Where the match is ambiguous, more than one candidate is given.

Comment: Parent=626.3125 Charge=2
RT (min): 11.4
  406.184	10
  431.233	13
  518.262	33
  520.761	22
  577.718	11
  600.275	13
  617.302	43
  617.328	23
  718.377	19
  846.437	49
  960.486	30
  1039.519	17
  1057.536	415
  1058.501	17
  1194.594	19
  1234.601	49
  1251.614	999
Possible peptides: {"GHPNQTVSQQR": "99%"}
Mods: none
Elemental formula: C50H82N20O18
Share of listed intensity explained: 95%
Bonds covered: 8 of 10
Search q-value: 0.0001
Organism: Caulobacter vibrioides
Observed mass: 1250.610 Da
Residues whose order the peaks leave open: Q9-R11
Interpreted peaks:
1251.61,precursor
1057.54,y9
846.44,y7
617.30,precursor-H2O++
518.26,y4
960.49,y8
617.33,y5
520.76,y9-NH3++
718.38,y6
1194.59,y10
1039.52,y9-H2O
431.23,y3
406.18,b4

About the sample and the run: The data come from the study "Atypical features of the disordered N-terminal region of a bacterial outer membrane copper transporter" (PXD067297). Taxon: Caulobacter vibrioides NA1000. Conditions of this sample: strain: NA1000; medium: PYE. Digest: trypsin. Spectra were acquired on timsTOF Pro.